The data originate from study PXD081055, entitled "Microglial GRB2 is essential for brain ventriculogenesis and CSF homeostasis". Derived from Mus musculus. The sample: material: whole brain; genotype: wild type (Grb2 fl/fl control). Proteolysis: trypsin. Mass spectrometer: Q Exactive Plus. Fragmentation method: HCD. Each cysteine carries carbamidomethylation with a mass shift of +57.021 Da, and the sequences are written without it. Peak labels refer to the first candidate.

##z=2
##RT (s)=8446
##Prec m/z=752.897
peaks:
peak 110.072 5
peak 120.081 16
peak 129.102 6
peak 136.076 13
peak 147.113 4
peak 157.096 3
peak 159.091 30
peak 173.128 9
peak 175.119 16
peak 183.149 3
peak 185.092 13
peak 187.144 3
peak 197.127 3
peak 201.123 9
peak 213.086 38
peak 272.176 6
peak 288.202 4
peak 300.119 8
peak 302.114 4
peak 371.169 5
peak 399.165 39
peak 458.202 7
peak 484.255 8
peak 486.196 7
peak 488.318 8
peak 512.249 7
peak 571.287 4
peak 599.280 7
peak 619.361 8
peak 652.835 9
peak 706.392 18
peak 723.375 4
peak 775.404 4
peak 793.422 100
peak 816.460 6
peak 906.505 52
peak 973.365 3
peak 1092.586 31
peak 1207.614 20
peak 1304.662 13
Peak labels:
| m/z | ion |
|---|---|
| 175.119 | y1 +R |
| 288.202 | y2 +I |
| 488.318 | y4 +SI |
| 619.361 | y5 +M |
| 706.392 | y6 +S |
| 793.422 | y7 +S |
| 906.505 | y8 +I |
| 1092.586 | y9 +W |
| 1207.614 | y10 +D |
| 1304.662 | y11 +P |
| 652.835 | y11 2+ |
| 201.123 | b2 +IS |
| 599.280 | b5 +PDW |
| 775.404 | y7-H2O |
| 173.128 | a2 |
| 571.287 | a5 |
| 157.096 | int SP-CO |
| 185.092 | int SP |
| 213.086 | int PD |
| 300.119 | int SPD |
| 302.114 | int DW |
| 399.165 | int PDW |
| 486.196 | int SPDW |
| 512.249 | int PDWI |
| 159.091 | imm W |
Leading candidate: ISPDWISSMSIIR [99%]
Modified residues: none | Elemental formula: C67H109N17O20S | Theoretical neutral mass: 1503.7755 Da | Protein match: WD repeat-containing protein 7 (Wdr7, Q920I9) | Location: 156-168 | Species: Mus musculus | Order not shown by the fragments: I1-S2, S10-I11